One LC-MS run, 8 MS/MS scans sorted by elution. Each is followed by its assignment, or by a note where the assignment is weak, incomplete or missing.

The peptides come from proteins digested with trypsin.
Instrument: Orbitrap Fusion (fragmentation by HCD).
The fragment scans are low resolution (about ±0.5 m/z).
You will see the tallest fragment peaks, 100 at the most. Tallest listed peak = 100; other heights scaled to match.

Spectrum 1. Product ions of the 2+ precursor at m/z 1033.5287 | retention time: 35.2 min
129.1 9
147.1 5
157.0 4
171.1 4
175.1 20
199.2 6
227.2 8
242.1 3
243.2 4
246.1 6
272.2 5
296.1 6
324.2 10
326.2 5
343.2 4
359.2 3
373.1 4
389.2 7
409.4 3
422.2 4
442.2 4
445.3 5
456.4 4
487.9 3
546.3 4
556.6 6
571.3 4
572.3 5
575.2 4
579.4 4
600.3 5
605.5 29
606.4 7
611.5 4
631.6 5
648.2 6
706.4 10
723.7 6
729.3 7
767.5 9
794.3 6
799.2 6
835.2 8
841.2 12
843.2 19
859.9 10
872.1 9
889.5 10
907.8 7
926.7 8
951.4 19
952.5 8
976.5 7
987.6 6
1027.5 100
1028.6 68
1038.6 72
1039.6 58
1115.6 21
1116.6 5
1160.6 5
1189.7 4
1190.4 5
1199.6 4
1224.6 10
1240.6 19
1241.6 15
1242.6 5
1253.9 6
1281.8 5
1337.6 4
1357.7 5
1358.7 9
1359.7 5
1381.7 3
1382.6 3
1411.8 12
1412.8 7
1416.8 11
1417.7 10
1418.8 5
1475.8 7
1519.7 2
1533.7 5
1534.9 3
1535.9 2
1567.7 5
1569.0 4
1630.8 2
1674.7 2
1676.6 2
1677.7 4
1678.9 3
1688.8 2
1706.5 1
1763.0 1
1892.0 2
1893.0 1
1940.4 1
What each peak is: 175.1 = y1, 389.2 = y3, 575.2 = y5, 951.4 = y8, 1224.6 = y11, 1337.6 = y12, 1567.7 = y14, 171.1 = b2, 242.1 = b3, 343.2 = b4, 600.3 = b6, 729.3 = b7, 1115.6 = b11, 1677.7 = b16, 1892.0 = b18, 157.0 = y1-H2O, 835.2 = y7-NH3, 572.3 = a6, 952.5 = y8 iso1, 1116.6 = b11 iso1, 1678.9 = b16 iso1, 1893.0 = b18 iso1
Rank 1: VAATRTEIGTDVNYGEITR (0.90)
Formula: C87H144N26O32; Error: -0.6 ppm

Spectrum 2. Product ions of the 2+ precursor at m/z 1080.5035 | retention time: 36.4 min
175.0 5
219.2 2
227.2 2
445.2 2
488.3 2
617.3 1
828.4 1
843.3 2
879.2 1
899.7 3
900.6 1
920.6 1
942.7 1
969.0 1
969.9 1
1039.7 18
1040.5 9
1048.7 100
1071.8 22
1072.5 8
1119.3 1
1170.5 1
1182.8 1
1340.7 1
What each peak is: 175.0 = y1, 488.3 = y4, 617.3 = y5, 843.3 = y7
Rank 1: QM(ox)LQEMGREPTPEELAER (0.50) / QMLQEM(ox)GREPTPEELAER (0.40)

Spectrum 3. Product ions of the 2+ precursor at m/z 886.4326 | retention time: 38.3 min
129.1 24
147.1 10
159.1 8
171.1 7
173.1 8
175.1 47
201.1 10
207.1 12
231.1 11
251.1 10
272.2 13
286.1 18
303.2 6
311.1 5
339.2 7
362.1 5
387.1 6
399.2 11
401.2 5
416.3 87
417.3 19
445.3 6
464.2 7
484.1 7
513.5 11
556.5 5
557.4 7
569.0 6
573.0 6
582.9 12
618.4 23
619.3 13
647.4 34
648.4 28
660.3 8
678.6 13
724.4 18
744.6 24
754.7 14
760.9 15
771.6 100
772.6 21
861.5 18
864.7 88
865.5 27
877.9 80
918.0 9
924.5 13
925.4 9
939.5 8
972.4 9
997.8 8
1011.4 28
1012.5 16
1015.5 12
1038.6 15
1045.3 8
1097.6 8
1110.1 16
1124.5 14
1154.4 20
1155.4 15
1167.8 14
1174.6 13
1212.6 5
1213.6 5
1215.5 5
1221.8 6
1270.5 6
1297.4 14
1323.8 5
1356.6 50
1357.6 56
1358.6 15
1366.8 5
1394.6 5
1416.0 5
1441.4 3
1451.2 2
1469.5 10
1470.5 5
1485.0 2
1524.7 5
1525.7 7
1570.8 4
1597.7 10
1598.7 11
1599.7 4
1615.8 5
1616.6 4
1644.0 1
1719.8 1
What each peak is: 175.1 = y1, 303.2 = y2, 416.3 = y3, 618.4 = y5, 1011.4 = y8, 1124.5 = y9, 771.6 = y13²⁺, 231.1 = b2, 924.5 = b8, 1154.4 = b10, 1356.6 = b12, 1469.5 = b13, 1597.7 = b14, 286.1 = y2-NH3, 399.2 = y3-NH3, 1524.7 = y13-NH3, 464.2 = a5, 877.9 = parent-H2O²⁺, 417.3 = y3 iso1, 925.4 = b8 iso1, 1012.5 = y8 iso1, 1155.4 = b10 iso1, 1470.5 = b13 iso1, 1598.7 = b14 iso1
Rank 1: TEGGFRLYTESDLQR (0.99)
Formula: C76H118N22O27; Error: -1.7 ppm

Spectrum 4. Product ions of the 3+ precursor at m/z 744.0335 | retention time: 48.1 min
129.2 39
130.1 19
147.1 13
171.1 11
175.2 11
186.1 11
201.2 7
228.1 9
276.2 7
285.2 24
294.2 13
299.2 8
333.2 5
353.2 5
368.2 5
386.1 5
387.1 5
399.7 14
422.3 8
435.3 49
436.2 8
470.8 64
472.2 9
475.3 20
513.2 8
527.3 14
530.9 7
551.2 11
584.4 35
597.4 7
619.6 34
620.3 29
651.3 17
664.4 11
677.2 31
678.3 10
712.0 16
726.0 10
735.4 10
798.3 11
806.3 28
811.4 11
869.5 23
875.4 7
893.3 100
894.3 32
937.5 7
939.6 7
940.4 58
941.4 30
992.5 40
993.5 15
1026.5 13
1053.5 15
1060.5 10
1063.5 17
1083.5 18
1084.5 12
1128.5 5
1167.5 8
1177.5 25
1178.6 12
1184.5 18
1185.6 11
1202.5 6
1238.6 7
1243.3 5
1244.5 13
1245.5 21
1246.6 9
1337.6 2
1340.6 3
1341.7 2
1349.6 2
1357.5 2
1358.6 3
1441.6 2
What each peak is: 175.2 = y1, 276.2 = y2, 475.3 = y4, 677.2 = y6, 806.3 = y7, 893.3 = y8, 992.5 = y9, 1063.5 = y10, 1177.5 = y11, 294.2 = b2, 651.3 = b5, 798.3 = b6, 399.7 = b6²⁺, 869.5 = b7, 435.3 = b7²⁺, 940.4 = b8, 470.8 = b8²⁺, 1053.5 = b9, 527.3 = b9²⁺, 1167.5 = b10, 584.4 = b10²⁺, 1238.6 = b11, 619.6 = b11²⁺, 1337.6 = b12, 875.4 = y8-H2O, 129.2 = a1, 678.3 = y6 iso1, 894.3 = y8 iso1, 941.4 = b8 iso1, 993.5 = y9 iso1, 1178.6 = y11 iso1
Rank 1: RHDEIFAAINAVSESDAQTR (0.99)
Formula: C93H148N30O34; Error: +0.6 ppm

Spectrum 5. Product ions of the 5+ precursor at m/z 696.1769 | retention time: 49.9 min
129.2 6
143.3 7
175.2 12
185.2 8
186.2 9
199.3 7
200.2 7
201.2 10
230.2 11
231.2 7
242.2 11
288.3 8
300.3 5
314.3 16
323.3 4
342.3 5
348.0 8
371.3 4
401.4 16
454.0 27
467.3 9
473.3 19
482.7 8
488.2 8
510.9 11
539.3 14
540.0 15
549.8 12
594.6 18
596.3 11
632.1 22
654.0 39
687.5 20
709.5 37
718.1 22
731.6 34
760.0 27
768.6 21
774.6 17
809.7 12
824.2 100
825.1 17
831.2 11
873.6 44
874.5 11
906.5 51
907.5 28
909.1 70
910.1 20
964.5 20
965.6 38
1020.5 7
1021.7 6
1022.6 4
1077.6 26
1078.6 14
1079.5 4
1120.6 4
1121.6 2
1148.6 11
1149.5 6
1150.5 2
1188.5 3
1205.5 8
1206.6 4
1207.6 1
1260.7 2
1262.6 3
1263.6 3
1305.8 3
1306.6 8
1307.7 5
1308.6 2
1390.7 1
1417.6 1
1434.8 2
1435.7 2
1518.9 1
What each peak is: 175.2 = y1, 288.3 = y2, 401.4 = y3, 201.2 = y3²⁺, 348.0 = y6²⁺, 809.7 = y7, 906.5 = y8, 454.0 = y8²⁺, 1020.5 = y9, 510.9 = y9²⁺, 1077.6 = y10, 539.3 = y10²⁺, 1205.5 = y11, 1306.6 = y12, 1434.8 = y13, 718.1 = y13²⁺, 774.6 = y14²⁺, 831.2 = y15²⁺, 143.3 = b2, 342.3 = b4, 1148.6 = b11, 1262.6 = b12, 632.1 = b12²⁺, 1390.7 = b13, 731.6 = b14²⁺, 1518.9 = b15, 760.0 = b15²⁺, 824.2 = b16²⁺, 549.8 = b16³⁺, 873.6 = b17²⁺, 909.1 = b18²⁺, 965.6 = b19²⁺, 1188.5 = y11-NH3, 186.2 = a3, 314.3 = a4, 1120.6 = a11, 654.0 = y18³⁺ or y12²⁺, 907.5 = y8 iso1, 1078.6 = y10 iso1, 1149.5 = b11 iso1, 1206.6 = y11 iso1, 1263.6 = b12 iso1, 1307.7 = y12 iso1, 1435.7 = y13 iso1
Rank 1: AAAQPHRFVGINQAGQVALLQTQGNPDGHVILR (0.99)
Formula: C152H246N50O44; Error: -1.9 ppm

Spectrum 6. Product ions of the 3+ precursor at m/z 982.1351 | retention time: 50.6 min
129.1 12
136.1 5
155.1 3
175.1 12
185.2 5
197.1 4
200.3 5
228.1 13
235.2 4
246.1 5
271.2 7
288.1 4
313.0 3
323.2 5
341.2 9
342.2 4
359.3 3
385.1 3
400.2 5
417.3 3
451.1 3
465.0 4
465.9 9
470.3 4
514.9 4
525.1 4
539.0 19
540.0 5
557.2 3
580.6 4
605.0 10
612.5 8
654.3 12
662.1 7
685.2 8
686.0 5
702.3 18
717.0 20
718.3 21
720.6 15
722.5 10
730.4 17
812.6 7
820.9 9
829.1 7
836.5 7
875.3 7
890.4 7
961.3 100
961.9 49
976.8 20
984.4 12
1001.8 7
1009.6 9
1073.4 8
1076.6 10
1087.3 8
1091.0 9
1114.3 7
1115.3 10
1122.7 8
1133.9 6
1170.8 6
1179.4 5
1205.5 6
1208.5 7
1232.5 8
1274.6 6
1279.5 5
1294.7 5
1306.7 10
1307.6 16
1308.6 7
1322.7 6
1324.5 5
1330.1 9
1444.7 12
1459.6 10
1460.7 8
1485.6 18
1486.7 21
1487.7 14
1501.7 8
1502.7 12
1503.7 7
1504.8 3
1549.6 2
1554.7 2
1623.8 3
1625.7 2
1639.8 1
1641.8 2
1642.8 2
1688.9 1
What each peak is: 175.1 = y1, 417.3 = y3, 702.3 = y6, 1485.6 = y13, 288.1 = b2, 359.3 = b5²⁺, 1076.6 = b8, 539.0 = b8²⁺, 1322.7 = b10, 1459.6 = b11, 730.4 = b11²⁺, 836.5 = b13²⁺, 400.2 = y3-NH3, 685.2 = y6-NH3, 1205.5 = b9-H2O, 136.1 = imm. Y, 1460.7 = b11 iso1
Rank 1: MRHYEIVFM(ox)VHPDQSEQVPGMIER (0.99)
Formula: C128H198N36O38S3; Error: +0.2 ppm

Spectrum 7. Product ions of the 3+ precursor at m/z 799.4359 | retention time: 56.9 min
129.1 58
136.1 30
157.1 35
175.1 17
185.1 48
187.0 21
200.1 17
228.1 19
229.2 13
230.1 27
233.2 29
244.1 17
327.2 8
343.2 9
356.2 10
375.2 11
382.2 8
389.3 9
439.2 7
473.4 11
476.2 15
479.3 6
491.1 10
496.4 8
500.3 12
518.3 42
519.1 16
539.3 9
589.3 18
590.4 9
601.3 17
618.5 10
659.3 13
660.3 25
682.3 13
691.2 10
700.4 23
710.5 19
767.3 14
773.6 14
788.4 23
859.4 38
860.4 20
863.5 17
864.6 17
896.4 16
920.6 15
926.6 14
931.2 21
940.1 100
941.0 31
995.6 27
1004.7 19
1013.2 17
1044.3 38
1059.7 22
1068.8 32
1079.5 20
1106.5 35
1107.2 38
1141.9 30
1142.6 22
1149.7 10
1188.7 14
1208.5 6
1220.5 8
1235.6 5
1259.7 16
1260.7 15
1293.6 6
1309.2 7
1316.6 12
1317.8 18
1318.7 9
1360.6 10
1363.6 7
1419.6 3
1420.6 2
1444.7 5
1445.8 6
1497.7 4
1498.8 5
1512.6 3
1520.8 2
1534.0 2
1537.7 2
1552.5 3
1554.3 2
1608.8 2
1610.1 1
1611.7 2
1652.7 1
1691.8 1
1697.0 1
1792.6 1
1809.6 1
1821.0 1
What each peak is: 175.1 = y1, 375.2 = y3, 476.2 = y4, 589.3 = y5, 660.3 = y6, 788.4 = y7, 859.4 = y8, 1188.7 = y11, 1259.7 = y12, 1360.6 = y13, 1497.7 = y14, 940.1 = y18²⁺, 1004.7 = y19²⁺, 1068.8 = y20²⁺, 1141.9 = y21²⁺, 389.3 = b3, 518.3 = b4, 1208.5 = b11, 1537.7 = b14, 1608.8 = b15, 157.1 = y1-H2O, 244.1 = y2-H2O, 931.2 = y18-H2O²⁺, 995.6 = y19-H2O²⁺, 500.3 = b4-H2O, 233.2 = a2, 519.1 = b4 iso1, 590.4 = y5 iso1, 860.4 = y8 iso1, 1260.7 = y12 iso1
Rank 1: LFKEPGVQHTAETVAQALTISR (0.99)
Formula: C106H174N30O33; Error: -0.0 ppm

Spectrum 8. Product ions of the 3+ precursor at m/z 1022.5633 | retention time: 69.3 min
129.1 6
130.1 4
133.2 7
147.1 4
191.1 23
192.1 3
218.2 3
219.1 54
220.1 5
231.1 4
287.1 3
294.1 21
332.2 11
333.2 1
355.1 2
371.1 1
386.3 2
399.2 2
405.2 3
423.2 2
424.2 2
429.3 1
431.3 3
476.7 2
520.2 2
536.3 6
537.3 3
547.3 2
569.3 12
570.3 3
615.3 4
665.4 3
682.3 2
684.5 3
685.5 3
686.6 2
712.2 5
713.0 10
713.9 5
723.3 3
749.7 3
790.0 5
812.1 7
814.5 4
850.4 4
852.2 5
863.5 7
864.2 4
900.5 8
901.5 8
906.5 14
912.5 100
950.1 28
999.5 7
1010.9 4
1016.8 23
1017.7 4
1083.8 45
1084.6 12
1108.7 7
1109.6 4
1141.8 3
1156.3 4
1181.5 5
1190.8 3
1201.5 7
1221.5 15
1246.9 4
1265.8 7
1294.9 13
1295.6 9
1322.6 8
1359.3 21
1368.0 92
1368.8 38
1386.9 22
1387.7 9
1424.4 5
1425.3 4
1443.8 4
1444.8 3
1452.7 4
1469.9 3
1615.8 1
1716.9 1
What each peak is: 147.1 = y1, 294.1 = y2, 423.2 = y3, 536.3 = y4, 665.4 = y5, 850.4 = y7, 1443.8 = y12, 1083.8 = y18²⁺, 1190.8 = y20²⁺, 1368.0 = y24²⁺, 912.5 = y24³⁺, 1424.4 = y25²⁺, 950.1 = y25³⁺, 219.1 = b2, 332.2 = b3, 429.3 = b4, 900.5 = b9, 999.5 = b10, 812.1 = b15²⁺, 1108.7 = b20²⁺, 1265.8 = b23²⁺, 1386.9 = b25²⁺, 129.1 = y1-H2O, 405.2 = y3-H2O, 191.1 = a2, 569.3 = b11-H2O²⁺ or b16-H2O³⁺, 906.5 = y24-H2O³⁺ or y24-NH3³⁺, 1016.8 = parent-H2O³⁺, 537.3 = y4 iso1, 1444.8 = y12 iso1
Rank 1: AFLPGSLVDVRPVRDTLHLEGKELEFK (0.99)
Formula: C140H225N37O40; Error: -0.9 ppm